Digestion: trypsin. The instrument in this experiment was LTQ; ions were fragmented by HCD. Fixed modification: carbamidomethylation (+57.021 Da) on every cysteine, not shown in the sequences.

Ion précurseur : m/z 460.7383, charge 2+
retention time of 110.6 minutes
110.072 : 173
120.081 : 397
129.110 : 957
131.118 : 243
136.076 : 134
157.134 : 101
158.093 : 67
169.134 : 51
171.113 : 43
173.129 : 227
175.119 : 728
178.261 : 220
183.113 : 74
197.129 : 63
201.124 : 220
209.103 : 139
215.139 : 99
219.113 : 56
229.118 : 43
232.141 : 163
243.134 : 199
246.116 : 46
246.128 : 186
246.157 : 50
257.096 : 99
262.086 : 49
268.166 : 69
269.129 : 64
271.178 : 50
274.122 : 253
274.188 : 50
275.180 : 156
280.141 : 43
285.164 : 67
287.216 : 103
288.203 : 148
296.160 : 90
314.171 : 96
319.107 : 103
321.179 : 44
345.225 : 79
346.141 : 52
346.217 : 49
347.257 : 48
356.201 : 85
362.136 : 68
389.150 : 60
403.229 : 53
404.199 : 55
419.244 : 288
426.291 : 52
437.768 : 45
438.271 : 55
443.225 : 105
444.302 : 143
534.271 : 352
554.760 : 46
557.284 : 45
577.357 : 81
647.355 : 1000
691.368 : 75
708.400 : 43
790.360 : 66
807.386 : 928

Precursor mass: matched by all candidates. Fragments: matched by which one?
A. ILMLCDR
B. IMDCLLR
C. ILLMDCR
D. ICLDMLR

D, peptide ICLDMLR. Series b and y, matched ions: 3 for A, 4 for B, 3 for C and 8 for D.

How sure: 99%
Identified fragments: y1-NH3 at 158.093, y1 at 175.119, internal LD-CO at 201.124, internal LD at 229.118, a2 at 246.128, y2-NH3 at 271.178, b2 at 274.122, y2 at 288.203, internal CLD at 389.150, y6 2+ at 404.199, y3 at 419.244, y4 at 534.271, y5 at 647.355, y6-NH3 at 790.360, y6 at 807.386